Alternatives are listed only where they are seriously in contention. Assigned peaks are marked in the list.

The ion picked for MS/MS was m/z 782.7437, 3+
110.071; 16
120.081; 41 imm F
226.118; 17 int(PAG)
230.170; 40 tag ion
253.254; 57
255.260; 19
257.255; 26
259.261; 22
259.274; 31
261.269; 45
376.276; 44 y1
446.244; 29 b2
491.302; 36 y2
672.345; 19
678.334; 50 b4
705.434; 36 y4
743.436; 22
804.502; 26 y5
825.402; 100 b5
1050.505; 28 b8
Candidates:
  [TMT6plex]-TDMTFPAGFMDVVTIDK[TMT6plex] (99%)
Error: +1.7 ppm | Measured neutral mass: 2345.209 Da | Residues whose order the peaks leave open: T1-D2, M3-T4, P6-G8, F9-V12, T14-I15

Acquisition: Sample origin: Mytilus galloprovincialis. Sample details: material: oocytes; multiplexed conditions: seawater control, DMSO 1.5 M, ethylene glycol 1.5 M, each cryoprotectant with flash freezing or monitored slow freezing; fraction: 6. Digestion protease: trypsin. The instrument in this experiment was LTQ Orbitrap Elite.